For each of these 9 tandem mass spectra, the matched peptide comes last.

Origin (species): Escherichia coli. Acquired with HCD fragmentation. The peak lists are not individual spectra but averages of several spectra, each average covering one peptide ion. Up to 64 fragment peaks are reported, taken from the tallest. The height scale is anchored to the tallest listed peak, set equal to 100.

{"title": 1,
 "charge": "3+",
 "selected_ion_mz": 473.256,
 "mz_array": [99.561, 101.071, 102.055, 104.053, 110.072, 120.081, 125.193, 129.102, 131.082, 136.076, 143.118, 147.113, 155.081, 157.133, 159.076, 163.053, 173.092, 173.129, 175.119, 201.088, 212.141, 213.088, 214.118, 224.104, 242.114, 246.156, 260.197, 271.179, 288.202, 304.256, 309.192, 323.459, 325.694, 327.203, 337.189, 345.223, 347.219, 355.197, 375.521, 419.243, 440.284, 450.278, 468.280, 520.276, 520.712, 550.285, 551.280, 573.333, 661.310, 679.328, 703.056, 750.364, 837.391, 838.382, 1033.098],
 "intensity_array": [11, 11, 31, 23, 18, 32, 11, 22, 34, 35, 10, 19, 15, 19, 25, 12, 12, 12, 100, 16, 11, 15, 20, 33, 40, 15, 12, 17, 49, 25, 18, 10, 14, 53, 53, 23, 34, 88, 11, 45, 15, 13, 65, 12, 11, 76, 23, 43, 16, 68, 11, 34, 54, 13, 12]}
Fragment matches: y1 (175.119), y2 (288.202), y3 (419.243), y4 (550.285), y5 (679.328), y6 (750.364), y7 (837.391), b2 (155.081), b3 (242.114), b4 (355.197), b5 (468.280), y2-NH3 (271.179), y5-H2O (661.310), b3-H2O (224.104), b4-H2O (337.189), a3 (214.118), a4 (327.203), a5 (440.284), int SA-CO (131.082), int SA (159.076), int AE-CO (173.092), int AE (201.088), E immonium (102.055), M immonium (104.053), y4 iso1 (551.280), y7 iso1 (838.382)
Candidates, best first:
* PGSIILSAEMMLR (high)
Molecular formula: C61H108N16O18S2
Calculated mass: 1416.7469 Da

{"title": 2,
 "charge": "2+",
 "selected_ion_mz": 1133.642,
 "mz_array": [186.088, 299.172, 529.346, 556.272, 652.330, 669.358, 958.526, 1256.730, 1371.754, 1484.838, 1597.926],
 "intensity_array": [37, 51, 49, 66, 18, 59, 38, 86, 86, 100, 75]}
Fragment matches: y4 (529.346), y8 (958.526), y11 (1256.730), y12 (1371.754), y13 (1484.838), y14 (1597.926), b2 (186.088), b3 (299.172), b5 (556.272), b6 (669.358), b6-NH3 (652.330)
Candidates, best first:
* NALQELIIDGIKTNVDLQIR (fairly high)
Molecular formula: C99H172N28O32
Calculated mass: 2265.2692 Da

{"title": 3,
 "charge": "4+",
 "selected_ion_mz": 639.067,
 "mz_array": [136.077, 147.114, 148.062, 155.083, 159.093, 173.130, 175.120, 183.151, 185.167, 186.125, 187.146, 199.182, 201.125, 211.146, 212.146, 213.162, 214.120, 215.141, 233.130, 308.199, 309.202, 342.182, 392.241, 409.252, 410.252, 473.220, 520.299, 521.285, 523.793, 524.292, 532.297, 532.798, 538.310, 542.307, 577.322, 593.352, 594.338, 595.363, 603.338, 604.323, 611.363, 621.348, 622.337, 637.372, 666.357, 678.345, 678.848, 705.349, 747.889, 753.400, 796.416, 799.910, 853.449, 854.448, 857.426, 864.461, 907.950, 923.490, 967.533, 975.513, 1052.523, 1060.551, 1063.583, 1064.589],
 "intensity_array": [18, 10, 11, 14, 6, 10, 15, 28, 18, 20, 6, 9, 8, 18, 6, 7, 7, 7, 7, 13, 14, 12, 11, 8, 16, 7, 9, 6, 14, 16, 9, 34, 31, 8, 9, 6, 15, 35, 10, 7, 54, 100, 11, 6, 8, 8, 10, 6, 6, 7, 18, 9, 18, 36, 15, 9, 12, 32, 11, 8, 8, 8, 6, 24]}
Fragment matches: y1 (175.120), y7 (923.490), y8 (1060.551), y11++ (666.357), y12++ (747.889), y13++ (796.416), b2 (214.120), b3 (342.182), b4 (473.220), a2 (186.125), Y immonium (136.077), W immonium (159.093)
Candidates, best first:
* NVQMVFQDPYASLHPNHTLWR (fairly high)
Molecular formula: C116H169N33O31S
Calculated mass: 2552.2383 Da

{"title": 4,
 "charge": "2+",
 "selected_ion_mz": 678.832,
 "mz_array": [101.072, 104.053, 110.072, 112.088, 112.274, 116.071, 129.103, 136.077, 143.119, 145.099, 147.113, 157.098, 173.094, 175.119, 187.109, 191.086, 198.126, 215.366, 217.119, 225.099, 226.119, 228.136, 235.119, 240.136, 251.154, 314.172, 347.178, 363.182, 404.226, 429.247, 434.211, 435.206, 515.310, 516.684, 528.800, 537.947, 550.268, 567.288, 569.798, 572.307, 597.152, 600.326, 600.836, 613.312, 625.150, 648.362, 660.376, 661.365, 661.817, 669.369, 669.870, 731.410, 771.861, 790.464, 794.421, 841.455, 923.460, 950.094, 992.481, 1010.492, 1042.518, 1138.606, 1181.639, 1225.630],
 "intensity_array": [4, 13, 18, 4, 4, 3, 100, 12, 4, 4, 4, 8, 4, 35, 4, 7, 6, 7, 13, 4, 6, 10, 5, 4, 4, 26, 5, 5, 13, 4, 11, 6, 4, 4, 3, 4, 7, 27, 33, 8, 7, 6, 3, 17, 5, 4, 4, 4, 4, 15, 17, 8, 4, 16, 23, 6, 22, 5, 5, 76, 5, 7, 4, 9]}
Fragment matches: y1 (175.119), y4 (404.226), y5 (567.288), y7 (794.421), y8 (923.460), y9 (1010.492), y10 (1138.606), y10++ (569.798), y11 (1225.630), y11++ (613.312), b3 (347.178), b4 (434.211), y5-NH3 (550.268), y9-H2O (992.481), a2 (191.086), int NL (228.136), M immonium (104.053), R-NH3 immonium (112.088), Y immonium (136.077)
Candidates, best first:
* MSKSENLYSAAR (high)
Molecular formula: C56H93N17O20S
Calculated mass: 1355.6503 Da

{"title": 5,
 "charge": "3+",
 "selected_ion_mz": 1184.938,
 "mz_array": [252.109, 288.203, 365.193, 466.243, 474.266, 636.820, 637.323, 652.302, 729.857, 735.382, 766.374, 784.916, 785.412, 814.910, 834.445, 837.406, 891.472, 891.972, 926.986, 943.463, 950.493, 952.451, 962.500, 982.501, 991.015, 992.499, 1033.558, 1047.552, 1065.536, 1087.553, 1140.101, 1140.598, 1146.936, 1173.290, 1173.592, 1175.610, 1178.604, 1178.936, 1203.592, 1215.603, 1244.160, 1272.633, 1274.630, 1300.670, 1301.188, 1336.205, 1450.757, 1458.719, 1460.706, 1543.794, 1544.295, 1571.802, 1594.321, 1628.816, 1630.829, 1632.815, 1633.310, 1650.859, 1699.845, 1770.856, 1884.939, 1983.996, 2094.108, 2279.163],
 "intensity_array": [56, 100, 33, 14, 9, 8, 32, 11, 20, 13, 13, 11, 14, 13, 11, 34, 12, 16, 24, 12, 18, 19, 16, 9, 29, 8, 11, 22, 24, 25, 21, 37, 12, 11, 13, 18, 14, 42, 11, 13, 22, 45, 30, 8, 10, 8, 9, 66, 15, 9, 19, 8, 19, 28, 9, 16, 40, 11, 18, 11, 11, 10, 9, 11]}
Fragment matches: y2 (288.203), y4 (474.266), y5 (637.323), y6 (766.374), y7 (837.406), y8 (950.493), y9 (1087.553), y10 (1215.603), y11 (1272.633), y11++ (636.820), y12 (1458.719), y12++ (729.857), y13 (1571.802), y14 (1628.816), y14++ (814.910), y15 (1699.845), y16 (1770.856), y17++ (943.463), y21++ (1140.598), y24++ (1301.188), y29++ (1544.295), y32+++ (1146.936), b2 (252.109), b3 (365.193), b4 (466.243), b6 (652.302), b9 (952.451), b10 (1065.536), b14++ (735.382), b15++ (784.916), b16++ (834.445), b17++ (891.972), b31++ (1633.310), b16-NH3 (1650.859), b20-H2O++ (982.501), parent-H2O+++ (1178.936), b15++ iso1 (785.412)
Candidates, best first:
* NHLTGETQALHAPVVVN[+0.9840]AAGIWGQHIAEYADLR (high)
Molecular formula: C158H242N46O48
Calculated mass: 3551.7910 Da

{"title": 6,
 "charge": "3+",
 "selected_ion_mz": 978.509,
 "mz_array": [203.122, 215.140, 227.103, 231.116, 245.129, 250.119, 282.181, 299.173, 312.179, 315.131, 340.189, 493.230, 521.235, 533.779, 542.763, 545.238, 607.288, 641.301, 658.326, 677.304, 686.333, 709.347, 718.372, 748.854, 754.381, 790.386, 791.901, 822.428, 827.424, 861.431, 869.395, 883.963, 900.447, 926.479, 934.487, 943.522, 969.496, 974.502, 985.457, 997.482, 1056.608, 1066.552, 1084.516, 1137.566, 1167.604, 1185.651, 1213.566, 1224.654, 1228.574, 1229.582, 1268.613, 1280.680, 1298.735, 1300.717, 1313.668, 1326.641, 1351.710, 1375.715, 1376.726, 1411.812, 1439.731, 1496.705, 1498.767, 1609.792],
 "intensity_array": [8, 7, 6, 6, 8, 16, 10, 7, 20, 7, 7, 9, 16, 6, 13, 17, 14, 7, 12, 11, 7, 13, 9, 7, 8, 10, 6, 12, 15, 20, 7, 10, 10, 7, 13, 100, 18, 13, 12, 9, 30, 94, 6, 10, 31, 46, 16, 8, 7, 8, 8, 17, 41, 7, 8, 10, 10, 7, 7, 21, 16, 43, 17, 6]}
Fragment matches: y6 (709.347), y7 (822.428), y8 (969.496), y9 (1066.552), y9++ (533.779), y10 (1167.604), y11 (1280.680), y12 (1351.710), y13 (1498.767), b4 (521.235), b7 (869.395), b8 (997.482), b12++ (718.372), b13++ (791.901), b14++ (827.424), b15++ (883.963), b16++ (934.487), b17-NH3++ (974.502), a2 (250.119), int PEL (340.189)
Candidates, best first:
* NYKDPNHKPELVFALTPFLAMNAFR (fairly high)
Molecular formula: C137H205N35O35S
Calculated mass: 2932.5058 Da

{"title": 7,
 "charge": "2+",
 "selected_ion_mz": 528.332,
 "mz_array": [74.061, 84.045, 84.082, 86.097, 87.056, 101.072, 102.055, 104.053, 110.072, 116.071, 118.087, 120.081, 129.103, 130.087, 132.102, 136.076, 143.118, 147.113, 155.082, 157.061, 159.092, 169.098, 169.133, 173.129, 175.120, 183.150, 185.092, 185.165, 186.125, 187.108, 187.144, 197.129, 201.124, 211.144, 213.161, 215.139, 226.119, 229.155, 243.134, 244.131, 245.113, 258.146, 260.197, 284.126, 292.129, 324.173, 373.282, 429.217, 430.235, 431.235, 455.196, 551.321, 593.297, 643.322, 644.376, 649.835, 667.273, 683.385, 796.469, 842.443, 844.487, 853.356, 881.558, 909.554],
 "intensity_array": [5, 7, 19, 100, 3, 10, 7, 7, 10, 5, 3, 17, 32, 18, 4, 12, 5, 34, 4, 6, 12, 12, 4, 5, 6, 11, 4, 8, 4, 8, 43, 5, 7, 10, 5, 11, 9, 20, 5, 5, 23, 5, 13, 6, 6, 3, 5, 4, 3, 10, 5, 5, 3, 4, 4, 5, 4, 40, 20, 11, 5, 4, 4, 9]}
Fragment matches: y1 (147.113), y2 (260.197), y3 (373.282), b6 (683.385), b7 (796.469), b8 (909.554), y1-H2O (129.103), y1-NH3 (130.087), a1 (87.056), a8 (881.558), K-NH3 immonium (84.082), L/I immonium (86.097)
Candidates, best first:
* NRIAIDILK (fairly high)
Molecular formula: C47H86N14O13
Calculated mass: 1054.6499 Da

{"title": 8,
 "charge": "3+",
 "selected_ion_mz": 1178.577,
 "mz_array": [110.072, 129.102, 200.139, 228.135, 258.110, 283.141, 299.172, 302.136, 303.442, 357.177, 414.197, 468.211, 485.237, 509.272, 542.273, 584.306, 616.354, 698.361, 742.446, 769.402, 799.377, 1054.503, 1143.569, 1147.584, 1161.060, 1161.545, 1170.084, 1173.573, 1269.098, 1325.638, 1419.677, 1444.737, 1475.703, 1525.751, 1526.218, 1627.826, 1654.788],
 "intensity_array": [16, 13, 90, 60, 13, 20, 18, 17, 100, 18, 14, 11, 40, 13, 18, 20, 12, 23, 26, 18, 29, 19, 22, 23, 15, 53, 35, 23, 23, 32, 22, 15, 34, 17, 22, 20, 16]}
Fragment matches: y5 (616.354), y20++ (1161.060), y22++ (1269.098), y23++ (1325.638), y26++ (1475.703), b2 (228.135), b3 (299.172), b4 (414.197), b5 (485.237), b6 (584.306), b7 (698.361), b5-NH3 (468.211), a2 (200.139), int ADA (258.110), int ADAV (357.177), H immonium (110.072)
Candidates, best first:
* NIADAVNSVLTDTIADM[+15.9949]SQDTSIHEFIKQNAR (fairly high)
Molecular formula: C148H241N43O55S
Calculated mass: 3532.7104 Da

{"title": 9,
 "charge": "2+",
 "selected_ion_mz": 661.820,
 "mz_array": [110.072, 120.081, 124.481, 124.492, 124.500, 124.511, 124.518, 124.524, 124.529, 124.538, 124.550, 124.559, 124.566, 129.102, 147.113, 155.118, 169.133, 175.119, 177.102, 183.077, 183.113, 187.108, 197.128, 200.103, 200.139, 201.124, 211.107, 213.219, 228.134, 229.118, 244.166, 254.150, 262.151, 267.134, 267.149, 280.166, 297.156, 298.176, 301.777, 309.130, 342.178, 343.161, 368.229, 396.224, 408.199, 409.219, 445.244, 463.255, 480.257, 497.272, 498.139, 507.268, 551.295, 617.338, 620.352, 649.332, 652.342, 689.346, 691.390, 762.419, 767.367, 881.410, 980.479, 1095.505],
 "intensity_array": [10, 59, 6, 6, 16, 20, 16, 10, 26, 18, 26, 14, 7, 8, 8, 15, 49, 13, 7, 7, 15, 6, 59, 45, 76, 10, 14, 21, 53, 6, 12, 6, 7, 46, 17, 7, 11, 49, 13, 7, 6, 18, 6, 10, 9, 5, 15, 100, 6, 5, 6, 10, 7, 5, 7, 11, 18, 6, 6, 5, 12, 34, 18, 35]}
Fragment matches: y1 (175.119), y2 (262.151), y3 (409.219), y4 (480.257), y5 (551.295), y6 (652.342), y7 (767.367), y8 (881.410), y9 (980.479), y10 (1095.505), b2 (228.134), b3 (343.161), b2-NH3 (211.107), a2 (200.139), F immonium (120.081)
Candidates, best first:
* NLDVNDTAAFSR (high)
Molecular formula: C55H87N17O21
Calculated mass: 1321.6262 Da